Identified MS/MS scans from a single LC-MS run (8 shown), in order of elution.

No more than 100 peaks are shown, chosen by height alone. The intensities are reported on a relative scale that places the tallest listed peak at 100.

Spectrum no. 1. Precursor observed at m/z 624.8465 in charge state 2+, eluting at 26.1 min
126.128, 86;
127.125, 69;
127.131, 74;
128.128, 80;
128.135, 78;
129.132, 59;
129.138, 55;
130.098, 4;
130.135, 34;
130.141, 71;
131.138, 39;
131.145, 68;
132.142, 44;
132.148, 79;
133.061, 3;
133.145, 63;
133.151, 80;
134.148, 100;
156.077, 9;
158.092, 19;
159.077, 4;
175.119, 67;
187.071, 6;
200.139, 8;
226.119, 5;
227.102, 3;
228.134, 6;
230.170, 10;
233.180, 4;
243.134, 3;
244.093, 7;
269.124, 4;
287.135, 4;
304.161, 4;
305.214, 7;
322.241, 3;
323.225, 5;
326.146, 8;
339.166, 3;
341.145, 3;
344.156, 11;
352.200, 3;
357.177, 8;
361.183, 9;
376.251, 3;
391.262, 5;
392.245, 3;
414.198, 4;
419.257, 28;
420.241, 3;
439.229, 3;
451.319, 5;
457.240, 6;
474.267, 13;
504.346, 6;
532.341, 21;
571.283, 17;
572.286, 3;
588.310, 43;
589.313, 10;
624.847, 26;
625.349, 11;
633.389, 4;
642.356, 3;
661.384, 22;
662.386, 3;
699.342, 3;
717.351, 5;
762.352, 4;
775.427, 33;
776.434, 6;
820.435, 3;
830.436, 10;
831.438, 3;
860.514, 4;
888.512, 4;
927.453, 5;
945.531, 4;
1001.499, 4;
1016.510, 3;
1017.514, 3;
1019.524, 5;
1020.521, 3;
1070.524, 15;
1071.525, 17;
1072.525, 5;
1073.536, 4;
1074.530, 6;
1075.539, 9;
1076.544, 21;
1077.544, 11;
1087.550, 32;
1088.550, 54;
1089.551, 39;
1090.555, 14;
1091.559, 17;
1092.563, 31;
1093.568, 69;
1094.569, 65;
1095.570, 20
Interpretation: (tmtpro)-NLENLGER
Conf.: 0.99
Precursor error: -0.8 ppm
Protein: Small ribosomal subunit protein bS6m (Mrps6, F1M6D0)
Residues whose order the peaks leave open: none
Marked peaks:
reporter 126.128
reporter 127.125
reporter 127.131
reporter 128.128
reporter 128.135
reporter 129.132
reporter 129.138
reporter 130.135
reporter 130.141
reporter 131.138
reporter 131.145
reporter 132.142
reporter 132.148
reporter 133.145
reporter 133.151
reporter 134.148
y1-17 158.092
internal-GE-28 159.077
y1 175.119
internal-GE 187.071
internal-NL-28 200.139
internal-NL 228.134
internal-LE 243.134
internal-EN 244.093
y2-17 287.135
y2 304.161
cleaved tag 305.214
internal-LEN-18 339.166
y3-17 344.156
internal-LEN 357.177
y3 361.183
a1 391.262
internal-ENLG 414.198
b1 419.257
y4-17 457.240
y4 474.267
a2 504.346
b2 532.341
y5-17 571.283
y5-17 isotope 572.286
y5 588.310
y5 isotope 589.313
prec^2+ 624.847
prec^2+ isotope 625.349
a3 633.389
b3 661.384
b3 isotope 662.386
y6-18 699.342
y6 717.351
b4 775.427
b4 isotope 776.434
y7 830.436
y7 isotope 831.438
a5 860.514
b5 888.512
b6 945.531

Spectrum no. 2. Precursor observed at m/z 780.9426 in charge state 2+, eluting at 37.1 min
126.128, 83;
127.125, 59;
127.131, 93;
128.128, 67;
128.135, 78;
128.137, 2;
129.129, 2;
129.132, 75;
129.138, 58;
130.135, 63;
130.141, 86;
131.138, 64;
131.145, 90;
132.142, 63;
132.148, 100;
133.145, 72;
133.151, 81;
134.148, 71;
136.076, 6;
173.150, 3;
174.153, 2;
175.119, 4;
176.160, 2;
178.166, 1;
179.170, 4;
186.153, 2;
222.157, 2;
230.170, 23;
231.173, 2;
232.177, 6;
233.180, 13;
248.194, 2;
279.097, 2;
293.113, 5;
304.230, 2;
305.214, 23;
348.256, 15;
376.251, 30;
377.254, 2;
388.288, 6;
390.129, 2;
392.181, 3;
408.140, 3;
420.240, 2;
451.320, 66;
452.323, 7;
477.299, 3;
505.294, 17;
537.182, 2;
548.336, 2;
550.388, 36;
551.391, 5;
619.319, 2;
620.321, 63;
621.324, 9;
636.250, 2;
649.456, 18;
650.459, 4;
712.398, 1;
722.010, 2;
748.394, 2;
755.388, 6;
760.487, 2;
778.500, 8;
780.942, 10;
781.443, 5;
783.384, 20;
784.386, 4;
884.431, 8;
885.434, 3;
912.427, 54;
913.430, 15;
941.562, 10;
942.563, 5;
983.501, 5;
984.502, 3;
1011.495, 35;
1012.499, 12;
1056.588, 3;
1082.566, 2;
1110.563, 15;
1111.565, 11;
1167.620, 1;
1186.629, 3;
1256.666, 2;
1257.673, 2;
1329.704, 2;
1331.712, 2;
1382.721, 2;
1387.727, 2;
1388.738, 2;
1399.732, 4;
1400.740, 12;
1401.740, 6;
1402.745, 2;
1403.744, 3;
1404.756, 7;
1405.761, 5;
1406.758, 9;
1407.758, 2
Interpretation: (tmtpro)-AEDYEVVK(tmtpro)
Conf.: 0.99
Precursor error: +0.9 ppm
Protein: Rho-associated protein kinase 1 (Rock1, Q63644)
Residues whose order the peaks leave open: none
Marked peaks:
reporter 126.128
reporter 127.125
reporter 127.131
reporter 128.128
reporter 128.135
reporter 128.137
reporter 129.129
reporter 129.132
reporter 129.138
reporter 130.135
reporter 130.141
reporter 131.138
reporter 131.145
reporter 132.142
reporter 132.148
reporter 133.145
reporter 133.151
reporter 134.148
imm(Y) 136.076
internal-DY 279.097
internal-YE 293.113
cleaved tag 305.214
a1 348.256
b1 376.251
b1 isotope 377.254
internal-EDY-18 390.129
internal-YEV 392.181
internal-EDY 408.140
y1 451.320
y1 isotope 452.323
a2 477.299
b2 505.294
internal-EDYE 537.182
y2 550.388
y2 isotope 551.391
b3 620.321
b3 isotope 621.324
y3 649.456
y3 isotope 650.459
a4 755.388
y4-18 760.487
y4 778.500
prec^2+ 780.942
prec^2+ isotope 781.443
b4 783.384
b4 isotope 784.386
a5 884.431
a5 isotope 885.434
b5 912.427
b5 isotope 913.430
y5 941.562
y5 isotope 942.563
a6 983.501
a6 isotope 984.502
b6 1011.495
b6 isotope 1012.499
y6 1056.588
a7 1082.566
b7 1110.563
b7 isotope 1111.565
y7-18 1167.620

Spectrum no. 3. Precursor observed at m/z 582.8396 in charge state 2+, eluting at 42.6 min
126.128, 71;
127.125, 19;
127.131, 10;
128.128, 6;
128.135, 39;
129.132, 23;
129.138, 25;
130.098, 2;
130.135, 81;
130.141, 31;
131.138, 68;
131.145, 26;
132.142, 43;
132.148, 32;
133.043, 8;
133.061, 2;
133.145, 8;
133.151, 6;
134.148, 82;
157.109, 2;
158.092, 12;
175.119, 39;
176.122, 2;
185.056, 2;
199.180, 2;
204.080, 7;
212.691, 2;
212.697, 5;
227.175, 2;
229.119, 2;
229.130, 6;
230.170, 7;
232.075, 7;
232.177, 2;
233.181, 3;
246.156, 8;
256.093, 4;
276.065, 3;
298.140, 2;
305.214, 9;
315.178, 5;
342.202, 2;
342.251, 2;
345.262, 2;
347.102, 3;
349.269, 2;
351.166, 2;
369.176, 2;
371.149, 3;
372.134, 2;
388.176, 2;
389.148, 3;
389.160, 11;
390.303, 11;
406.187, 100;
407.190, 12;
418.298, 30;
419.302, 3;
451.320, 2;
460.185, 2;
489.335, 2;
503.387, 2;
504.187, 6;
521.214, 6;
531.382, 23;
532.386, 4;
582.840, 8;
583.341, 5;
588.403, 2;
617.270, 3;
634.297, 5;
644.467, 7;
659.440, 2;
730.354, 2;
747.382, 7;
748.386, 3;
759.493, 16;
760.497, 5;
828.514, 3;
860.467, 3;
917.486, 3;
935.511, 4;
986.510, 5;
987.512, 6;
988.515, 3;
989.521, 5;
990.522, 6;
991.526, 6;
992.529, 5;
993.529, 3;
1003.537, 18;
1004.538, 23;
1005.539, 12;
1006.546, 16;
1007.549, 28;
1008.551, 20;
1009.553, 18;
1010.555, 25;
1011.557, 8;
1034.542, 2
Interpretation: (tmtpro)-LILDC(cam)AR
Conf.: 0.85
Other contenders: (tmtpro)-LLLDC(cam)AR (0.10)
I/L variants: identical fragment masses.
Precursor error: -0.9 ppm
Residues whose order the peaks leave open: none
Marked peaks (first sequence):
reporter 126.128
reporter 127.125
reporter 127.131
reporter 128.128
reporter 128.135
reporter 129.132
reporter 129.138
reporter 130.135
reporter 130.141
reporter 131.138
reporter 131.145
reporter 132.142
reporter 132.148
imm(C(cam)) 133.043
reporter 133.145
reporter 133.151
reporter 134.148
y1-18 157.109
y1-17 158.092
y1 175.119
y1 isotope 176.122
internal-IL-28 199.180
internal-C(cam)A-28 204.080
internal-IL 227.175
internal-LD 229.119
y2-17 229.130
internal-C(cam)A 232.075
y2 246.156
internal-DC(cam) 276.065
cleaved tag 305.214
internal-ILD 342.202
internal-DC(cam)A 347.102
y3-18 388.176
internal-LDC(cam) 389.148
y3-17 389.160
a1 390.303
y3 406.187
y3 isotope 407.190
b1 418.298
b1 isotope 419.302
internal-LDC(cam)A 460.185
a2 503.387
y4-17 504.187
y4 521.214
b2 531.382
b2 isotope 532.386
prec^2+ 582.840
prec^2+ isotope 583.341
y5-17 617.270
y5 634.297
b3 644.467
y6-17 730.354
y6 747.382
y6 isotope 748.386
b4 759.493
b4 isotope 760.497

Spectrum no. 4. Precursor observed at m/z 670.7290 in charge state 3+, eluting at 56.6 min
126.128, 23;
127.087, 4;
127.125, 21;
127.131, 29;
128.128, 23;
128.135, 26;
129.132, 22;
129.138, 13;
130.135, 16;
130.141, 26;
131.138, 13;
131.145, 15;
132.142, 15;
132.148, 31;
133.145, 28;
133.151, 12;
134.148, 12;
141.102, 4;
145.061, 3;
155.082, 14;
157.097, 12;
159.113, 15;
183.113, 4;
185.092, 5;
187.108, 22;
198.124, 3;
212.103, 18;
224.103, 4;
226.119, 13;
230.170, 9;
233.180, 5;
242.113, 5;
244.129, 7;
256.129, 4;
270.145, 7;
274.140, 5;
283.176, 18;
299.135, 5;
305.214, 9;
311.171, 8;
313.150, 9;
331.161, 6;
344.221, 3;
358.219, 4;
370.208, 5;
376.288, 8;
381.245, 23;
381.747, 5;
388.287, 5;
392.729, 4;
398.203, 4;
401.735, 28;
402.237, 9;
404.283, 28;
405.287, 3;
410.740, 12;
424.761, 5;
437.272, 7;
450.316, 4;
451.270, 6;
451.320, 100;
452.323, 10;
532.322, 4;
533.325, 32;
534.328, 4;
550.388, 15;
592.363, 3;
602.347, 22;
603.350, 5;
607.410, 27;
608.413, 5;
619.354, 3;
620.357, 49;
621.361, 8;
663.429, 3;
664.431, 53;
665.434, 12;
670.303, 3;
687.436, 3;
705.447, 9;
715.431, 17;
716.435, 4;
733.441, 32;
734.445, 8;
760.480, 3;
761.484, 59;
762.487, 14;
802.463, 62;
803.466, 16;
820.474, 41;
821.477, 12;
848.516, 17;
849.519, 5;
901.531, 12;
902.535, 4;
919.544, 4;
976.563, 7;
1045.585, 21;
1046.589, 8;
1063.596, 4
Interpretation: (tmtpro)-VESISVGSVSPGGVK(tmtpro)
Conf.: 0.99
Precursor error: -0.1 ppm
Residues whose order the peaks leave open: none
Marked peaks:
reporter 126.128
internal-PG-28 127.087
reporter 127.125
reporter 127.131
reporter 128.128
reporter 128.135
reporter 129.132
reporter 129.138
reporter 130.135
reporter 130.141
reporter 131.138
reporter 131.145
reporter 132.142
reporter 132.148
reporter 133.145
reporter 133.151
reporter 134.148
internal-GS 145.061
internal-PG 155.082
internal-VG 157.097
internal-SV-28 159.113
internal-SP 185.092
internal-SV 187.108
internal-PGG 212.103
internal-SPG-18 224.103
internal-SVG-18 226.119
internal-SPG 242.113
internal-SVG 244.129
internal-SVS-18 256.129
internal-SVS 274.140
internal-SPGG 299.135
cleaved tag 305.214
internal-PGGV 311.171
internal-SVGS 331.161
a1 376.288
y5^2+ 381.245
y5^2+ isotope 381.747
b1 404.283
b1 isotope 405.287
y6^2+ 424.761
y1 451.320
y1 isotope 452.323
b2 533.325
b2 isotope 534.328
y2 550.388
a3 592.363
b3-18 602.347
b3-18 isotope 603.350
y3 607.410
y3 isotope 608.413
b3 620.357
b3 isotope 621.361
y4 664.431
y4 isotope 665.434
a4 705.447
b4-18 715.431
b4-18 isotope 716.435
b4 733.441
b4 isotope 734.445
y5 761.484
y5 isotope 762.487
b5-18 802.463
b5-18 isotope 803.466
b5 820.474
b5 isotope 821.477
y6 848.516
y6 isotope 849.519
b6-18 901.531
b6-18 isotope 902.535
b6 919.544
b7 976.563
b8-18 1045.585
b8-18 isotope 1046.589
b8 1063.596

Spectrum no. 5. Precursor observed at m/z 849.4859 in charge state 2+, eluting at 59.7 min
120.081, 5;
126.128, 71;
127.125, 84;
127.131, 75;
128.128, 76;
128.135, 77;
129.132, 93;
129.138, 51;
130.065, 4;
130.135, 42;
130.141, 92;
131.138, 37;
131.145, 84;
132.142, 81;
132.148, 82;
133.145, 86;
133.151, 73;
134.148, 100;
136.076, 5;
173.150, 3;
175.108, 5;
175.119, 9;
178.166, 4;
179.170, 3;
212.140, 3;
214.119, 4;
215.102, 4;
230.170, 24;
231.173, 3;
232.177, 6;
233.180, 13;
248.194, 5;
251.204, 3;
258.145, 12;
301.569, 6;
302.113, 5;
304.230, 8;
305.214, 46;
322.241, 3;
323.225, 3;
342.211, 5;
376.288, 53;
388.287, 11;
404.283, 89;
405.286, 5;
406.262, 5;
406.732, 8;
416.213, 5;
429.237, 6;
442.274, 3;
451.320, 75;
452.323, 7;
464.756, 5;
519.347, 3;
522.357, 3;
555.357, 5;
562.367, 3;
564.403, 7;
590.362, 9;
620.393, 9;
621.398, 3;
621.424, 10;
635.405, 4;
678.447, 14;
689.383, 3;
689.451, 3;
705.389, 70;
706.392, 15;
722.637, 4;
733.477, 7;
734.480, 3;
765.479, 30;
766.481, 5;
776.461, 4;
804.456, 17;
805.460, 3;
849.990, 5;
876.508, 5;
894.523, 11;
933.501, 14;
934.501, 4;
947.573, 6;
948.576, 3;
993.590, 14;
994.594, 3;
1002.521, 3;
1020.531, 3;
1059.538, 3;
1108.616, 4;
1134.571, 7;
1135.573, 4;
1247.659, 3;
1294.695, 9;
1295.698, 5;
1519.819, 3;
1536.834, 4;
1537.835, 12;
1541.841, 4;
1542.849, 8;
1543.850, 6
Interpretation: (tmtpro)-VWDVESGGLK(tmtpro)
Conf.: 0.99
Precursor error: -4.3 ppm
Protein: Ribosome biogenesis protein WDR12 (Wdr12, P61480)
Residues whose order the peaks leave open: none
Marked peaks:
reporter 126.128
reporter 127.125
reporter 127.131
reporter 128.128
reporter 128.135
reporter 129.132
reporter 129.138
reporter 130.135
reporter 130.141
reporter 131.138
reporter 131.145
reporter 132.142
reporter 132.148
reporter 133.145
reporter 133.151
reporter 134.148
internal-DV 215.102
internal-WD 302.113
cleaved tag 305.214
a1 376.288
b1 404.283
b1 isotope 405.286
y1 451.320
y1 isotope 452.323
a2 562.367
y2 564.403
b2 590.362
y3 621.424
y4 678.447
b3 705.389
b3 isotope 706.392
y5 765.479
y5 isotope 766.481
a4 776.461
b4 804.456
b4 isotope 805.460
y6-18 876.508
y6 894.523
b5 933.501
b5 isotope 934.501
y7 993.590
y7 isotope 994.594
b6-18 1002.521
b6 1020.531
b7-18 1059.538
y8 1108.616
b8 1134.571
b8 isotope 1135.573
b9 1247.659
y9 1294.695
y9 isotope 1295.698

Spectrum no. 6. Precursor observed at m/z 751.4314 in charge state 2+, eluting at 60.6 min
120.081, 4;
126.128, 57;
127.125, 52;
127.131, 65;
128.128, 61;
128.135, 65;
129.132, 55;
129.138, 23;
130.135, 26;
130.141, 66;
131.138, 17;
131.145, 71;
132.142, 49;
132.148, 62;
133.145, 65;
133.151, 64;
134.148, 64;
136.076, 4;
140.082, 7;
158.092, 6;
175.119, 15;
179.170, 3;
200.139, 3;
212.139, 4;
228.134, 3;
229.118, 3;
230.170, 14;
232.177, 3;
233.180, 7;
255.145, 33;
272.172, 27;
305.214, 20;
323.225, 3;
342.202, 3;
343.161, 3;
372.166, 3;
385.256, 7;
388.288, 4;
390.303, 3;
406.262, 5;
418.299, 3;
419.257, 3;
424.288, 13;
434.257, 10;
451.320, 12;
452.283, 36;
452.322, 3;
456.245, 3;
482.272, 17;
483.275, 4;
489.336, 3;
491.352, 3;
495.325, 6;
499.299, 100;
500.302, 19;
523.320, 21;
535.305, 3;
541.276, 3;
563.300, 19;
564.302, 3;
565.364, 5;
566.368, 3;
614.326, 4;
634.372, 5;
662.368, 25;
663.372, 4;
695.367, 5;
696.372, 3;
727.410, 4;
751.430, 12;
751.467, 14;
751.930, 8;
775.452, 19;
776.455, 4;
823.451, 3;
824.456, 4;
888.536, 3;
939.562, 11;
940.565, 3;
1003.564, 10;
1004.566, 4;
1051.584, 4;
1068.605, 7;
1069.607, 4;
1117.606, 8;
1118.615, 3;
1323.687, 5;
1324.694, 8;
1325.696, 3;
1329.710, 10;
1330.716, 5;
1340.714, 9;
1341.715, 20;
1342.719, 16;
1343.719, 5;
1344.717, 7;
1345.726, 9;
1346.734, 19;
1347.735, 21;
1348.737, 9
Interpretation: (tmtpro)-EEVLLDNIPR
Conf.: 0.99
Precursor error: +0.7 ppm
Residues whose order the peaks leave open: none
Marked peaks:
reporter 126.128
reporter 127.125
reporter 127.131
reporter 128.128
reporter 128.135
reporter 129.132
reporter 129.138
reporter 130.135
reporter 130.141
reporter 131.138
reporter 131.145
reporter 132.142
reporter 132.148
reporter 133.145
reporter 133.151
reporter 134.148
y1-17 158.092
y1 175.119
internal-NI-28 200.139
internal-NI 228.134
internal-EV 229.118
y2-17 255.145
y2 272.172
cleaved tag 305.214
internal-EVL 342.202
internal-LDN 343.161
y3 385.256
a1 406.262
b1 434.257
internal-LLDN 456.245
y4-17 482.272
y4-17 isotope 483.275
y4 499.299
y4 isotope 500.302
a2 535.305
b2 563.300
b2 isotope 564.302
y5 614.326
a3 634.372
b3 662.368
b3 isotope 663.372
y6 727.410
prec^2+ 751.430
prec^2+ isotope 751.930
b4 775.452
b4 isotope 776.455
b5 888.536
y8 939.562
y8 isotope 940.565
b6 1003.564
b6 isotope 1004.566
y9-17 1051.584
y9 1068.605
y9 isotope 1069.607
b7 1117.606
b7 isotope 1118.615

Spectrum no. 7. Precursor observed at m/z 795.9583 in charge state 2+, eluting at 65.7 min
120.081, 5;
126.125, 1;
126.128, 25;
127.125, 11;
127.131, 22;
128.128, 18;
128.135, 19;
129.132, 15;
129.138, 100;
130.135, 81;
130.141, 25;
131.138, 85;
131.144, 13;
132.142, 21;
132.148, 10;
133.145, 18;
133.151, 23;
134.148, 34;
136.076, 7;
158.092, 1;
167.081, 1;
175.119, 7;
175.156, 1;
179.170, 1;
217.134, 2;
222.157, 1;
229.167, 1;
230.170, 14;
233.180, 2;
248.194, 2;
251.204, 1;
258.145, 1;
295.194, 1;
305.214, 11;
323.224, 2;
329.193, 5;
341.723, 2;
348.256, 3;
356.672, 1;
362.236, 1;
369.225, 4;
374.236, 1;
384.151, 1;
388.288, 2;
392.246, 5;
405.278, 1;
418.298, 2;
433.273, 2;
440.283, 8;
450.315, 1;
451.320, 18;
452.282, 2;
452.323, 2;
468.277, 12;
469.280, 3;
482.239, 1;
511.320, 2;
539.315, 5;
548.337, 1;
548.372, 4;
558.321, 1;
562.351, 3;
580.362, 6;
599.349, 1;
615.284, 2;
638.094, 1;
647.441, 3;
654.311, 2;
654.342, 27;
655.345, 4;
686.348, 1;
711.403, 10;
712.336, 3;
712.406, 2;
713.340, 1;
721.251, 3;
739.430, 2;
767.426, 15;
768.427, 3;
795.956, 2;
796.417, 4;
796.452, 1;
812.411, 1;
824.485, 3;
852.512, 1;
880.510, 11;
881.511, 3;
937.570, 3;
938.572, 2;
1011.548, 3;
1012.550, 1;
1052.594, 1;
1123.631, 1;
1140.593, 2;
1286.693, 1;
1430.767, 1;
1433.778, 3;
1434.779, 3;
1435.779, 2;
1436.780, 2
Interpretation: (tmtpro)-YADLLMEK(tmtpro)
Conf.: 0.99
Precursor error: +2.3 ppm
Protein: Cell division cycle 5-like protein (Cdc5l, O08837)
Residues whose order the peaks leave open: none
Marked peaks:
reporter 126.125
reporter 126.128
reporter 127.125
reporter 127.131
reporter 128.128
reporter 128.135
reporter 129.132
reporter 129.138
reporter 130.135
reporter 130.141
reporter 131.138
reporter 131.144
reporter 132.142
reporter 132.148
reporter 133.145
reporter 133.151
reporter 134.148
imm(Y) 136.076
cleaved tag 305.214
a1 440.283
y1 451.320
y1 isotope 452.323
b1 468.277
b1 isotope 469.280
a2 511.320
b2 539.315
y2-18 562.351
y2 580.362
b3 654.342
b3 isotope 655.345
y3 711.403
y3 isotope 712.406
a4 739.430
b4 767.426
b4 isotope 768.427
prec^2+ 795.956
prec^2+ isotope 796.452
y4 824.485
a5 852.512
b5 880.510
b5 isotope 881.511
y5 937.570
y5 isotope 938.572
b6 1011.548
b6 isotope 1012.550
y6 1052.594
y7 1123.631
b7 1140.593

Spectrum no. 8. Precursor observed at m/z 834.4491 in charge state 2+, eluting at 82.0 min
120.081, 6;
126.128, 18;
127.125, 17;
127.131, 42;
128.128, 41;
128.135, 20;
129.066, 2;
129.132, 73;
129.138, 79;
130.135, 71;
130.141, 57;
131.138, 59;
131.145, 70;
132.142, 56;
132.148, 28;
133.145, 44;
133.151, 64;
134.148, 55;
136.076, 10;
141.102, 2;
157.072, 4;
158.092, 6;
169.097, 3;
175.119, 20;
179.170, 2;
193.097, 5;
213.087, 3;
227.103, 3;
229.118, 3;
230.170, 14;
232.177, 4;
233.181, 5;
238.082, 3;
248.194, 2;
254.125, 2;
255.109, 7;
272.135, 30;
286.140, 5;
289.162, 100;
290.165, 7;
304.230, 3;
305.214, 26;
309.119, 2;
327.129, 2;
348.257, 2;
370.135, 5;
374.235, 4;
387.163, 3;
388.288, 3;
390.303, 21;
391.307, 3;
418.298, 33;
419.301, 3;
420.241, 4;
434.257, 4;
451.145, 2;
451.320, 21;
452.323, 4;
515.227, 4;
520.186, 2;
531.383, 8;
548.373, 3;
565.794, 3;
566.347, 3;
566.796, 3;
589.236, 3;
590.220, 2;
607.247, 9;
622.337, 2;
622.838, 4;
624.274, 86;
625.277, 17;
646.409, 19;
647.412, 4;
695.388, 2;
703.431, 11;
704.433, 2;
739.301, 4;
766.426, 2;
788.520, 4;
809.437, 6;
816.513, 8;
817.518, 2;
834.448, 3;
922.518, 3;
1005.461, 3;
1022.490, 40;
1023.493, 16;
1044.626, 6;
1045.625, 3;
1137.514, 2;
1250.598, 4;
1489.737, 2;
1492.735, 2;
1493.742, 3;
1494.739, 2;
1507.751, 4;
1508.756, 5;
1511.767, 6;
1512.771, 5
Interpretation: (tmtpro)-ILDGLLDGYDNR
Conf.: 0.99
Precursor error: -0.9 ppm
Protein: Gamma-aminobutyric acid receptor subunit alpha-5 (Gabra5, P19969)
Residues whose order the peaks leave open: G8-D10
Marked peaks:
reporter 126.128
reporter 127.125
reporter 127.131
reporter 128.128
reporter 128.135
reporter 129.132
reporter 129.138
reporter 130.135
reporter 130.141
reporter 131.138
reporter 131.145
reporter 132.142
reporter 132.148
reporter 133.145
reporter 133.151
reporter 134.148
imm(Y) 136.076
y1-17 158.092
y1 175.119
internal-LD 229.118
y2-17 272.135
internal-LDG 286.140
y2 289.162
y2 isotope 290.165
cleaved tag 305.214
y3-17 387.163
a1 390.303
a1 isotope 391.307
b1 418.298
b1 isotope 419.301
internal-DGYD 451.145
b2 531.383
y5-17 607.247
y5 624.274
y5 isotope 625.277
b3 646.409
b3 isotope 647.412
b4 703.431
b4 isotope 704.433
y6 739.301
a5 788.520
b5 816.513
b5 isotope 817.518
prec^2+ 834.448
y9-17 1005.461
y9 1022.490
y9 isotope 1023.493
b7 1044.626
b7 isotope 1045.625
y10 1137.514
y11 1250.598

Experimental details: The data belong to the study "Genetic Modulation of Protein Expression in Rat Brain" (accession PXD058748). The biological source of the sample is Rattus norvegicus. Sample details: material: whole brain. The proteins underwent trypsin digestion. Fragmentation was carried out by HCD, with Orbitrap Fusion as the instrument.